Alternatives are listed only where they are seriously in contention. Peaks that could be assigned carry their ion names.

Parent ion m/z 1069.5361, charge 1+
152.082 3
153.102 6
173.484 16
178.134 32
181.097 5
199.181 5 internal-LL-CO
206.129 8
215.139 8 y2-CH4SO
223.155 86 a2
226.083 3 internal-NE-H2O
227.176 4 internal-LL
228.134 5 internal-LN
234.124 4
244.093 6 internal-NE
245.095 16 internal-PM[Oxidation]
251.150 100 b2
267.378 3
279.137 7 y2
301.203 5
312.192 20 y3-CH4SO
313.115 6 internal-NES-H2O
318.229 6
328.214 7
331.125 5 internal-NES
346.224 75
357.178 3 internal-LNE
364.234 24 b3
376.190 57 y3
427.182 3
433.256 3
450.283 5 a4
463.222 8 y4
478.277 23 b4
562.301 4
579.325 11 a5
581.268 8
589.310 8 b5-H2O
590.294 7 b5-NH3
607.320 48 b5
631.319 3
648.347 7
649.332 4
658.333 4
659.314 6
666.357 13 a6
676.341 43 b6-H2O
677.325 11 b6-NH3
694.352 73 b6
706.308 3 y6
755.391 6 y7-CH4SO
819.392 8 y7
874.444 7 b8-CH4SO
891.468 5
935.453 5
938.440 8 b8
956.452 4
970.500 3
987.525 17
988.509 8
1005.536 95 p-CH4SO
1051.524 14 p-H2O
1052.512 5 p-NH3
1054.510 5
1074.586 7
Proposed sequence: HLLNESPM[Oxidation]L
Certainty: 0.99
Monoisotopic mass: 1068.5274 Da
Intensity explained: 74%
Bonds covered: 7 of 8
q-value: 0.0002
Source protein: Nuclear pore complex protein Nup205 (NUP205, Q92621)
Residues: 808-816
Organism: Homo sapiens
Neutral mass: 1068.529 Da
Order not shown by the fragments: H1-L2

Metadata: The sample comes from Homo sapiens. Undigested sample; no protease applied. Instrument used: Orbitrap Fusion. Fragmentation used: HCD.